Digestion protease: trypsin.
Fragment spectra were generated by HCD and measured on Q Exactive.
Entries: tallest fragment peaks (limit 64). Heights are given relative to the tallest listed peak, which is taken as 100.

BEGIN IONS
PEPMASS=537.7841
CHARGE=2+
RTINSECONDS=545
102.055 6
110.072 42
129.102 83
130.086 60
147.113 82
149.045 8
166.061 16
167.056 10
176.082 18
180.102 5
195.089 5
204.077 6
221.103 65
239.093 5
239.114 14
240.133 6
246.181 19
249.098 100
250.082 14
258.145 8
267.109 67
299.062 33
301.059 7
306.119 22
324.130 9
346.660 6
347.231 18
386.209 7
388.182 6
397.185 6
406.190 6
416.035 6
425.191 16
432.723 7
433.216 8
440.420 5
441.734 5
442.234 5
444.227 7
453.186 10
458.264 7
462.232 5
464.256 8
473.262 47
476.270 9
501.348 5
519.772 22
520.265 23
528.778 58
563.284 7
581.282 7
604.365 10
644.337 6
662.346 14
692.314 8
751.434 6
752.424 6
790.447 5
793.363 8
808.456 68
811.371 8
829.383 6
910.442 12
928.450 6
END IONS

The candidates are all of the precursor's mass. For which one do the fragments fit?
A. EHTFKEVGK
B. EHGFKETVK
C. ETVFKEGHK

Best fit: B

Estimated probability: 0.99
Fragment annotation: a1 = 102.055, imm. H = 110.072, y1-H2O = 129.102, y1-NH3 = 130.086, y1 = 147.113, HG internal = 195.089, a2 = 239.114, KE-H2O internal = 240.133, y2 = 246.181, b2-H2O = 249.098, KE internal = 258.145, b2 = 267.109, b3-H2O = 306.119, b3 = 324.130, y3 = 347.231, b7-H2O²⁺ = 406.190, b4-H2O = 453.186, y4-H2O = 458.264, GFKE internal = 462.232, y8-H2O²⁺ = 464.256, y8²⁺ = 473.262, y4 = 476.270, p-H2O²⁺ = 528.778, b5-H2O = 581.282, y5 = 604.365, y6 = 751.434, y7-H2O = 790.447, y7 = 808.456, b7-H2O = 811.371, b7 = 829.383, b8-H2O = 910.442, b8 = 928.450